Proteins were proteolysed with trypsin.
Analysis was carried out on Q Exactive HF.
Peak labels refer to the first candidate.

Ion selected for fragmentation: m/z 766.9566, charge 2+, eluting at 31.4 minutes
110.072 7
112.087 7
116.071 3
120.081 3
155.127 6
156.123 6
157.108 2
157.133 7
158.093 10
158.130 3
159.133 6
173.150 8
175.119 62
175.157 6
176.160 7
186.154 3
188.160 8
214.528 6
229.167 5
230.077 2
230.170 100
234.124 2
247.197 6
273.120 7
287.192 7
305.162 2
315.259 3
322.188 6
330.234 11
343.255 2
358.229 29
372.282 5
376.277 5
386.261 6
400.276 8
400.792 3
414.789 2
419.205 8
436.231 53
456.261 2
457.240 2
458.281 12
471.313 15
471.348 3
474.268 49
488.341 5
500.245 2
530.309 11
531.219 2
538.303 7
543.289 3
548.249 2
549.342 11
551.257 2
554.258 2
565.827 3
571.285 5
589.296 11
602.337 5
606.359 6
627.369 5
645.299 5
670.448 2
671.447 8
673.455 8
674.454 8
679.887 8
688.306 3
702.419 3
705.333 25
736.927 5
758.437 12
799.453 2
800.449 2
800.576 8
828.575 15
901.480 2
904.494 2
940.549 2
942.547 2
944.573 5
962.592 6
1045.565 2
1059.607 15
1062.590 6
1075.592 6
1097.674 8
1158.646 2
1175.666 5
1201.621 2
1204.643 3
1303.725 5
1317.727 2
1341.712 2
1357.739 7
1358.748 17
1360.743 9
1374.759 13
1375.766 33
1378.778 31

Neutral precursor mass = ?
It comes to 1531.899 Da, via (m/z − 1.00728) × 2.

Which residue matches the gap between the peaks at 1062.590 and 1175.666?
The gap amounts to 113.076; the matching residue is leucine or isoleucine (L/I) at residue mass 113.084.

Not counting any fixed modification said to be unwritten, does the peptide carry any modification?
Yes, the peptide has a TMT 6/10/11-plex tag on the N-terminus and a TMT 6/10/11-plex tag on K3.

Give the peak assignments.
175.119 [y1], 322.188 [y2], 436.231 [y3], 551.257 [y4], 705.333 [y6], 1062.590 [y7], 1175.666 [y8], 358.229 [b1], 471.313 [b2], 828.575 [b3], 1097.674 [b6], 549.342 [b6++], 606.359 [b7++], 157.108 [y1-H2O], 158.093 [y1-NH3], 305.162 [y2-NH3], 419.205 [y3-NH3], 688.306 [y6-NH3], 1045.565 [y7-NH3], 1158.646 [y8-NH3], 330.234 [a1], 800.576 [a3], 758.437 [parent-NH3++], 531.219 [int PGDNF], 627.369 [int K[TMT6plex]PGD], 112.087 [imm R-NH3], 120.081 [imm F], 230.170 [intact tag]

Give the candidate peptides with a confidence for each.
[TMT6plex]-QLK[TMT6plex]PGDNFR [secure]